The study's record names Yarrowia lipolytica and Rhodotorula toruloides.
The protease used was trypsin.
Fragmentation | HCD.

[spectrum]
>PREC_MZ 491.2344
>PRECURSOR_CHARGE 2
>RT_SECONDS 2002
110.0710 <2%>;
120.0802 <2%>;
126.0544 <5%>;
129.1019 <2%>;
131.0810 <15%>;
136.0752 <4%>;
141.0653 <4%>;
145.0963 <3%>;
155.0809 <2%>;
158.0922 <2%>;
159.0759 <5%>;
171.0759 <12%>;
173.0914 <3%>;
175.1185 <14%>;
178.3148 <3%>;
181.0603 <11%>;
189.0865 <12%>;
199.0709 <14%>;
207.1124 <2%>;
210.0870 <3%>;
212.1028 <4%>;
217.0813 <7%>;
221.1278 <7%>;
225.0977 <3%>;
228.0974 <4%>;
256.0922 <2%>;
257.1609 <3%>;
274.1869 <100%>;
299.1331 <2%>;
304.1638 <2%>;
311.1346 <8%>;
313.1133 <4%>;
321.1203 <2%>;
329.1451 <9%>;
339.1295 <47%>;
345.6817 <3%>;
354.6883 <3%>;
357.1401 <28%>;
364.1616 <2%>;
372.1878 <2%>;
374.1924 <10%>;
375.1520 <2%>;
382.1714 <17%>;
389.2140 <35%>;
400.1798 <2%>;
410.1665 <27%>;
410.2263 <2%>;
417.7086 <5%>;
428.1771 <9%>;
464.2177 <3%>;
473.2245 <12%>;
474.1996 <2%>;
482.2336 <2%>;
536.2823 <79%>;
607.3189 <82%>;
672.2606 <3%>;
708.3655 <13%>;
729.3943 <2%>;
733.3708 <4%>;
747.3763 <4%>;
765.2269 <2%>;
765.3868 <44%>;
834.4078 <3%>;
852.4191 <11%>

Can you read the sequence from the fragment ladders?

The precursor ion (m/z 491.2344, charge 2+) has a neutral mass of 980.454 Da.

Reading the y ions from the C-terminus, with water plus a proton (19.018) as the start:
y1 175.1185: +156.1007 = R
y2 274.1869: +99.0684 = V
y3 389.2140: +115.0271 = D
y4 536.2823: +147.0683 = F
y5 607.3189: +71.0366 = A
y6 708.3655: +101.0466 = T
y7 765.3868: +57.0213 = G
y8 852.4191: +87.0323 = S
From: last y ion; to: whole peptide (MH+); difference: 129.04 = E

Series: b; read from: N-terminus; start: a proton (1.007):
b2 217.0813: +216.0740 = perhaps D + T, or E + S (order unknown)
b4 375.1520: +158.0707 = perhaps A + S, or G + T (order unknown)

The matching peptide is ESGTAFDVR; 980.456 Da is its calculated mass.

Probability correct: 0.99
Assigned peaks: immonium F (120.0802) | int GT-28 (131.0810) | int GT-18 (141.0653) | int TA-28 (145.0963) | int TA-18 (155.0809) | y1-17 (158.0922) | int GT (159.0759) | int TA (173.0914) | y1 (175.1185) | a2 (189.0865) | b2-18 (199.0709) | b2 (217.0813) | b3-18 (256.0922) | y2-17 (257.1609) | y2 (274.1869) | y5(2+) (304.1638) | y6-18(2+) (345.6817) | y6(2+) (354.6883) | b4-18 (357.1401) | y3-17 (372.1878) | y7-18(2+) (374.1924) | b4 (375.1520) | y3 (389.2140) | y8-18(2+) (417.7086) | b5-18 (428.1771) | precursor-18(2+) (482.2336) | y4 (536.2823) | y5 (607.3189) | y6 (708.3655) | y7-18 (747.3763) | y7 (765.3868) | y8-18 (834.4078) | y8 (852.4191)